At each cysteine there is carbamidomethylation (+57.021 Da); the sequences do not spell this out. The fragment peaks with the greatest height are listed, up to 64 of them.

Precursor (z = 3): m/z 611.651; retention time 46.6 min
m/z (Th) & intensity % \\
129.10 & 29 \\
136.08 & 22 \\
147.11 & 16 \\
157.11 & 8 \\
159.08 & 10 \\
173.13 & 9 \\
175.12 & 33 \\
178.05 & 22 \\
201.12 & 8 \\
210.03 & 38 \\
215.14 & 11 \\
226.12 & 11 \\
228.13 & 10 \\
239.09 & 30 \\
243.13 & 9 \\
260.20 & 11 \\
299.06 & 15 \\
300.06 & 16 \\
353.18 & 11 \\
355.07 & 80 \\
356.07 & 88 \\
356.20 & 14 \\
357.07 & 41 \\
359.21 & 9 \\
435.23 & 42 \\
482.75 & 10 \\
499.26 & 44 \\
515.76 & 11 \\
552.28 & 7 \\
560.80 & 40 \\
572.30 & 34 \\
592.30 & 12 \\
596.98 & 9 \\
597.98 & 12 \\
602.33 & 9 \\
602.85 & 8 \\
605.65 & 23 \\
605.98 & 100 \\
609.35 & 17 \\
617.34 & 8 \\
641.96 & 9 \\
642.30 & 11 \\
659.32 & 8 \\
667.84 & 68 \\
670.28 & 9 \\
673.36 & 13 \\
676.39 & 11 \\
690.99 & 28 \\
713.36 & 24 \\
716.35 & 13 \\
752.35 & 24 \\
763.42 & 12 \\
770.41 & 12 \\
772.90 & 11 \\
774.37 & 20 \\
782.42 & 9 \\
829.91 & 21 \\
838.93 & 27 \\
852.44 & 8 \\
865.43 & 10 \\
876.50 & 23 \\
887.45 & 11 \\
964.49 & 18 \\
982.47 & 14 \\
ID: RNLDVDRPSYTNLNR
Confidence: 99%
Alternatives: none
Cleavages seen: 8 of 14
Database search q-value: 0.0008
Labelled peaks: 136.08 is imm Y | 157.11 is y1-18 | 175.12 is y1 | 435.23 is b7^2 | 482.75 is y8^2 | 499.26 is b4 | 552.28 is y9-17^2 | 560.80 is y9^2 | 605.65 is prec-18^3 | 605.98 is prec-17^3 | 617.34 is y5 | 667.84 is y11^2 | 713.36 is b6 | 716.35 is b12^2 | 772.90 is b13^2 | 829.91 is b14^2 | 838.93 is y14^2 | 852.44 is b7-17 | 964.49 is y8

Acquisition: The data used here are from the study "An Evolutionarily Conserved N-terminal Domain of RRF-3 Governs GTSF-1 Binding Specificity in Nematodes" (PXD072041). The study covers Caenorhabditis briggsae and Pristionchus pacificus. The study tests whether the nematode GTSF-1 binds the RNA-dependent RNA polymerase RRF-3, rather than PIWI, across nematode species, and maps the binding domain. Immunoprecipitation with mass spectrometry of GTSF-1 from gravid adult lysates of C. briggsae and P. pacificus was compared with rabbit IgG control pull-downs or gtsf-1 deletion animals, with 4 biological replicates. Recorded for this sample: material: whole animals (gravid adults); genotype: wild type; treatment: IgG control (rabbit IgG); time: adult; extract: immunoprecipitation. Enzyme: trypsin. Spectra were acquired by HCD fragmentation; the instrument was Q Exactive Plus.